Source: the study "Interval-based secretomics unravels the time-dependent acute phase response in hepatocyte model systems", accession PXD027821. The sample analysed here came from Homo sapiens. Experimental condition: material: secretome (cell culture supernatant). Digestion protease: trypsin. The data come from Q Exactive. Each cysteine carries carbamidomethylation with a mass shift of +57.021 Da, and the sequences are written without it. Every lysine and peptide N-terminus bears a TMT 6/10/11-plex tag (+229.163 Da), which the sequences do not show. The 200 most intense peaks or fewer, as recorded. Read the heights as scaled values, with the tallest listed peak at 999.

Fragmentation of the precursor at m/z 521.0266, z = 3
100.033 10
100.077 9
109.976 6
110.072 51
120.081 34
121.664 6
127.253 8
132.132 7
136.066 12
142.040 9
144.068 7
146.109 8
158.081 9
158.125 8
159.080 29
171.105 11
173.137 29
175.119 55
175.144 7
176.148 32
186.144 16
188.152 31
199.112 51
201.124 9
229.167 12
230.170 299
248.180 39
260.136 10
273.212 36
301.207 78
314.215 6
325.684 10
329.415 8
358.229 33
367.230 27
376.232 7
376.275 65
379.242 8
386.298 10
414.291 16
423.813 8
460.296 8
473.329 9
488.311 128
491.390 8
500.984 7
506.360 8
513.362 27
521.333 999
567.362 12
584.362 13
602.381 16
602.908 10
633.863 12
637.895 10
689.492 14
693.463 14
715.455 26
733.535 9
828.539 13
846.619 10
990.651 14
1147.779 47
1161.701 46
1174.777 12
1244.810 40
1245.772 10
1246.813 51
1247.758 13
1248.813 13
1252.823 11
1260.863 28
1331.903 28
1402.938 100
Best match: AISTLLKK (secure, 99%)
PTMs: only the fixed ones | Chemical formula: C64[13C]12H136N13[15N]3O17 | Monoisotopic mass: 1560.0583 Da | Precursor mass error: -0.2 ppm | Share of listed intensity explained: 23% | Bond coverage: 5 of 7 | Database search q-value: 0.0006 | Protein match: Cleavage stimulation factor subunit 3 (CSTF3, Q12996) | Position in protein: 331-338 | Taxon: Homo sapiens | Precursor neutral mass: 1560.058 Da | Residues the ladder does not order: S3-L5
Annotated peaks:
230.170  intact tag
273.212  a1
301.207  b1
376.275  y1
386.298  a2
414.291  b2
423.813  y3 2+
473.329  a3
584.362  b4-H2O
715.455  b5
733.535  y2
828.539  b6
846.619  y3
1147.779  y6
1260.863  y7